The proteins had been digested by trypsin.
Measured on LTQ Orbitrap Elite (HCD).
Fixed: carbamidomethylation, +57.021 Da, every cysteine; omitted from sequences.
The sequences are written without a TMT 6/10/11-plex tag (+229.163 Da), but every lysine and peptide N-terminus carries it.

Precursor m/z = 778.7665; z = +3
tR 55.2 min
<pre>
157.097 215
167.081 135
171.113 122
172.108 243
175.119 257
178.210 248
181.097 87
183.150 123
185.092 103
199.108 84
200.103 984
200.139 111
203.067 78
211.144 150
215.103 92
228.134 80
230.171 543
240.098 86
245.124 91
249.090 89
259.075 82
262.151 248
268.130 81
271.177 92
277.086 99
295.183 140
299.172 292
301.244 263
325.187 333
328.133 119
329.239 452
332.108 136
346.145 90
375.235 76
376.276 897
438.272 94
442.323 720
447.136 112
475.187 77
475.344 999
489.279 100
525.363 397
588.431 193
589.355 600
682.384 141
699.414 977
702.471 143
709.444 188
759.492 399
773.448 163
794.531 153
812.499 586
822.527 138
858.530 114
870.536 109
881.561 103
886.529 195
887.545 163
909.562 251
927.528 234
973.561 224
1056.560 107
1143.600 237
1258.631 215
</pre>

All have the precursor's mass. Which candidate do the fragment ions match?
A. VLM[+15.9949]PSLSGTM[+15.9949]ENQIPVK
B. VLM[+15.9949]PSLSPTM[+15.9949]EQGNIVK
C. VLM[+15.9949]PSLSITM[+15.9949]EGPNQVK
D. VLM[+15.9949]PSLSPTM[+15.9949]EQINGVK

Final answer: B, VLM[+15.9949]PSLSPTM[+15.9949]EQGNIVK.

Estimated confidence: 99%
Interpreted peaks: 376.28 y1 | 475.34 y2 | 588.43 y3 | 702.47 y4 | 759.49 y5 | 887.55 y6 | 329.24 b1 | 442.32 b2 | 589.36 b3 | 773.45 b5 | 886.53 b6 | 973.56 b7 | 525.36 b3-CH4SO | 709.44 b5-CH4SO | 822.53 b6-CH4SO | 909.56 b7-CH4SO | 301.24 a1 | 858.53 a6 | 328.13 int(PTM[+15.9949]-H2O) | 346.15 int(PTM[+15.9949]) | 475.19 int(PTM[+15.9949]E) | 230.17 intact tag